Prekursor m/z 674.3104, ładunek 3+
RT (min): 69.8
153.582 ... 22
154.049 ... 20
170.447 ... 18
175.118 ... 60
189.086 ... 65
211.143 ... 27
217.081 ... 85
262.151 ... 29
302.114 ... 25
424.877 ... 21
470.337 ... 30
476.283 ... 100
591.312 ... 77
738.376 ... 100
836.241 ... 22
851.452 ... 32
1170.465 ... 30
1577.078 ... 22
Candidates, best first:
#1 SEMSTFKDEDIFN[+0.9840]TISR (fairly confident)
Modified residues: deamidation on N13
Monoisotopic mass: 2019.9095 Da
Precursor error: -0.1 ppm
Source protein: Putative dihem cytochrome c (NITMOv2_0741, A0A0K2G990)
Position in protein: 73-89
Protein's organism: Nitrospira moscoviensis
Precursor neutral mass: 2019.909 Da
Order not shown by the fragments: S1-E2, M3-D10, T14-I15
Ions assigned: y1 at 175.118, a2 at 189.086, b2 at 217.081, y2 at 262.151, y4 at 476.283, y5 at 591.312, y6 at 738.376, y7 at 851.452, b10 at 1170.465

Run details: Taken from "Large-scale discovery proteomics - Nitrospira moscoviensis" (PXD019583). Organism(s): Nitrospira moscoviensis. Deep discovery proteomics of the nitrite-oxidizing bacterium Nitrospira moscoviensis grown on nitrite in a membrane bioreactor, to confirm expression of a genome-scale metabolic model. A soluble/whole-cell protein digest was split into 8 high pH reversed-phase fractions, and a membrane protein fraction was digested with five protease schemes; each was injected in duplicate. Conditions of this sample: run type: fraction series; strain: M-1; genome: NZ_CP011801.1; material: cells; medium: NOB mineral salts medium with nitrite; setting: membrane bioreactor, steady state; extract: soluble protein fraction, high pH reversed-phase fractionated; fraction: high pH fraction 3. Enzyme used for proteolysis: trypsin. Spectra from Q Exactive.